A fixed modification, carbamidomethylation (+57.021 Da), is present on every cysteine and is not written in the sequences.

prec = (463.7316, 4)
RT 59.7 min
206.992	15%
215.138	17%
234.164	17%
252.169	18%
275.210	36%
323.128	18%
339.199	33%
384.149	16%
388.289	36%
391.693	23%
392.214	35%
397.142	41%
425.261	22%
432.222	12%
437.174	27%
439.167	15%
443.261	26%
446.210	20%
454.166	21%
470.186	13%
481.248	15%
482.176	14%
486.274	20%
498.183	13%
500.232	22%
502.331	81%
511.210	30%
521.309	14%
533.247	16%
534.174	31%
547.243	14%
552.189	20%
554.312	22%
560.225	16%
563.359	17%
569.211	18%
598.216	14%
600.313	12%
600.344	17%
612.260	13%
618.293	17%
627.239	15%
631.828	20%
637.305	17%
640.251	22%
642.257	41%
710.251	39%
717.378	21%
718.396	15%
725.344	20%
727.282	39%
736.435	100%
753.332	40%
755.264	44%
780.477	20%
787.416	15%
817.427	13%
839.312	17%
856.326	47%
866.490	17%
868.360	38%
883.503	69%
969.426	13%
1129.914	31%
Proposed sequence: TDMNHAGEIFSFNLKK (confidence 90%)
Modified residues: none
Explained intensity: 32%
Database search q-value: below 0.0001
Protein: Peptidase S9, prolyl oligopeptidase active site domain protein (Fjoh_0636, A5FM97)
Measured neutral mass: 1850.897 Da
Residues the ladder does not order: T1-G7, S11-F12
Peak assignments:
206.992	15% [unassigned]
215.138	17% [unassigned]
234.164	17% [unassigned]
252.169	18% [unassigned]
275.210	36% [y2+]
323.128	18% [unassigned]
339.199	33% [unassigned]
384.149	16% [unassigned]
388.289	36% [y3+]
391.693	23% [unassigned]
392.214	35% [unassigned]
397.142	41% [unassigned]
425.261	22% [unassigned]
432.222	12% [unassigned]
437.174	27% [unassigned]
439.167	15% [unassigned]
443.261	26% [unassigned]
446.210	20% [unassigned]
454.166	21% [unassigned]
470.186	13% [unassigned]
481.248	15% [unassigned]
482.176	14% [unassigned]
486.274	20% [unassigned]
498.183	13% [unassigned]
500.232	22% [unassigned]
502.331	81% [y4+]
511.210	30% [unassigned]
521.309	14% [unassigned]
533.247	16% [unassigned]
534.174	31% [unassigned]
547.243	14% [unassigned]
552.189	20% [unassigned]
554.312	22% [y9-H2O++]
560.225	16% [unassigned]
563.359	17% [unassigned]
569.211	18% [unassigned]
598.216	14% [unassigned]
600.313	12% [unassigned]
600.344	17% [unassigned]
612.260	13% [unassigned]
618.293	17% [unassigned]
627.239	15% [unassigned]
631.828	20% [unassigned]
637.305	17% [unassigned]
640.251	22% [unassigned]
642.257	41% [unassigned]
710.251	39% [b7-NH3+]
717.378	21% [unassigned]
718.396	15% [unassigned]
725.344	20% [unassigned]
727.282	39% [b7+]
736.435	100% [y6+]
753.332	40% [unassigned]
755.264	44% [unassigned]
780.477	20% [unassigned]
787.416	15% [unassigned]
817.427	13% [unassigned]
839.312	17% [b8-NH3+]
856.326	47% [b8+]
866.490	17% [y7-NH3+]
868.360	38% [unassigned]
883.503	69% [y7+]
969.426	13% [b9+]
1129.914	31% [unassigned]

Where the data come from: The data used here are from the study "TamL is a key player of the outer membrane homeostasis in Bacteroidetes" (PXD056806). The biological source of the sample is Flavobacterium johnsoniae. Experimental condition: medium: CYE medium. Protein digestion was performed with trypsin. Mass spectrometer used: timsTOF Pro.